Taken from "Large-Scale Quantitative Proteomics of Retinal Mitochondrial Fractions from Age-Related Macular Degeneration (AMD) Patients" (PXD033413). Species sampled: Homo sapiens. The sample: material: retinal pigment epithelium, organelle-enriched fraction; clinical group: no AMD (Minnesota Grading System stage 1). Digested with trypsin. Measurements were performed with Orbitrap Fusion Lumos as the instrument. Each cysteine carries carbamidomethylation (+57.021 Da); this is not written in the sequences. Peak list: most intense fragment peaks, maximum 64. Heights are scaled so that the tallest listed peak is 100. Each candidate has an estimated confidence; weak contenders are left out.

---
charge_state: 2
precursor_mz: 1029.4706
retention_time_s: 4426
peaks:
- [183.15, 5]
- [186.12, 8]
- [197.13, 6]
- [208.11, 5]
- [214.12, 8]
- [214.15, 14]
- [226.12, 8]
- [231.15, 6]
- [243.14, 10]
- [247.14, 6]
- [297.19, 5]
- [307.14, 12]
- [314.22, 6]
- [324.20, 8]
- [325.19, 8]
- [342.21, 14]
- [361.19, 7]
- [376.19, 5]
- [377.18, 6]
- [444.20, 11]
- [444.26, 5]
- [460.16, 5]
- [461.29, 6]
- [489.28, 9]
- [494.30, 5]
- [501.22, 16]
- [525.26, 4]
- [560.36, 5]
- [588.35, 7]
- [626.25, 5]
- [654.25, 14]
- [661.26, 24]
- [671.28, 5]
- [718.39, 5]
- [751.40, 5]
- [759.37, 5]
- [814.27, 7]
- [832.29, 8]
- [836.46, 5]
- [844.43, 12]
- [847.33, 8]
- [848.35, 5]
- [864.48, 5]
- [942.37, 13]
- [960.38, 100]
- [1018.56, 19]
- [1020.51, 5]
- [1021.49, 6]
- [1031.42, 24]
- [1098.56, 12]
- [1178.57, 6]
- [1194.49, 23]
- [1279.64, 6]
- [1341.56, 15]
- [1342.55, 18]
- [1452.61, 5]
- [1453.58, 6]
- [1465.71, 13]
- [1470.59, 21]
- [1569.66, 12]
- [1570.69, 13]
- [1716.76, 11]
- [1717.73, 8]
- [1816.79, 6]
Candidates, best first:
#1 KNVFVEFYAP[Oxidation]WCGHCK: 50%
#2 KNVFVEFYAPW[Oxidation]CGHCK: 40%
The peaks do not settle the modification site.
Observed mass: 2056.927 Da
Labelled peaks under the best match:
307.14,y2+
444.20,y3+
501.22,y4+
661.26,y5+
847.33,y6+
960.38,y7+
1031.42,y8+
1194.49,y9+
1341.56,y10+
671.28,y10++
1470.59,y11+
1569.66,y12+
243.14,b2+
342.21,b3+
489.28,b4+
588.35,b5+
1098.56,b9+
1453.58,y11-NH3+
226.12,b2-NH3+
324.20,b3-H2O+
325.19,b3-NH3+
314.22,a3+
461.29,a4+
560.36,a5+
186.12,int NV-CO
214.12,int NV
247.14,int VF
361.19,int NVF
376.19,int FVE
460.16,int P[Oxidation]WC
654.25,int P[Oxidation]WCGH
814.27,int P[Oxidation]WCGHC
1342.55,y10+ iso1